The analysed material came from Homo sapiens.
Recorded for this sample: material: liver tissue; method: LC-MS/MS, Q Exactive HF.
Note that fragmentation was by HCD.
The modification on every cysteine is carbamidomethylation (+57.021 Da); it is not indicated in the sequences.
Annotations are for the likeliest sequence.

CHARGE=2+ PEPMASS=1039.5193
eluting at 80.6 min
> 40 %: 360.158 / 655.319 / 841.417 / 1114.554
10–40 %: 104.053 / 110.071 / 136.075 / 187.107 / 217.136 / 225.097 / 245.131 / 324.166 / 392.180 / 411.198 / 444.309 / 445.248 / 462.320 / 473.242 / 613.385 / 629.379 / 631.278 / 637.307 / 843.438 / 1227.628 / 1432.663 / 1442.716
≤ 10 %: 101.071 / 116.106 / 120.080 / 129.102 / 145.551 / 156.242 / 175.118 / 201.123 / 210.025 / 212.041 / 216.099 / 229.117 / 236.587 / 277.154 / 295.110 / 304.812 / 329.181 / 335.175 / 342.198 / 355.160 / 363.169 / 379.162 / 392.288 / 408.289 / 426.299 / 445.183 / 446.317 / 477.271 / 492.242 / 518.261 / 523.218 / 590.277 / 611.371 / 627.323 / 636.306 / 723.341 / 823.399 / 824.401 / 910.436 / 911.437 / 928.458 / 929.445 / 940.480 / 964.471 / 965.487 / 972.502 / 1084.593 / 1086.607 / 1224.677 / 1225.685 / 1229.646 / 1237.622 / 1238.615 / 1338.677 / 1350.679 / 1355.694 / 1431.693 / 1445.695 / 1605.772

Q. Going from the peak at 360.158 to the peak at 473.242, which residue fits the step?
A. The distance between the peaks is 113.084, which fits the residue mass of leucine or isoleucine (L/I), 113.084.

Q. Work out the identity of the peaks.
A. 187.11 y2 +PA | 324.17 y3 +H | 411.20 y4 +S | 631.28 y6 +GY | 841.42 y8 +PI | 940.48 y9 +V | 1114.55 y11 +SS | 1227.63 y12 +I | 1355.69 y13 +Q | 1442.72 y14 +S | 1605.77 y15 +Y | 245.13 b2 +ML | 360.16 b3 +D | 473.24 b4 +L | 636.31 b5 +Y | 723.34 b6 +S | 964.47 b8 +QI | 1237.62 b11 +SSV | 823.40 y8-H2O | 1338.68 y13-NH3 | 965.49 y18-NH3++ | 217.14 a2 | 445.25 a4 | 201.12 internal IS | 216.10 internal SQ | 225.10 internal SH | 229.12 internal LD | 277.15 internal LY | 329.18 internal SQI | 379.16 internal YSQ | 392.18 internal DLY | 445.18 internal GYSH | 492.24 internal LYSQ | 518.26 internal PIGYS | 655.32 internal PIGYSH | 101.07 Q immonium | 104.05 M immonium | 110.07 H immonium | 136.08 Y immonium | 824.40 y8-H2O iso1 | 1238.62 b11 iso1

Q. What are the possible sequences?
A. MLDLYSQISSVPIGYSHPA
Probability correct: 99%
Runners-up: none found

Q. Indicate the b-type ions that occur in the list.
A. b2, b3, b4, b5, b6, b8 and b11.

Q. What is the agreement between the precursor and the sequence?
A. m/z calculated: 1039.5168. Resulting error: +2.4 ppm.

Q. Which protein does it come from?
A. 4-aminobutyrate aminotransferase, mitochondrial (ABAT, P80404), residues 93 to 111.

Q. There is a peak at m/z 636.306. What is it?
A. The m/z 636.306 peak is b5, meaning the first 5 residues (MLDLY), charge 1+.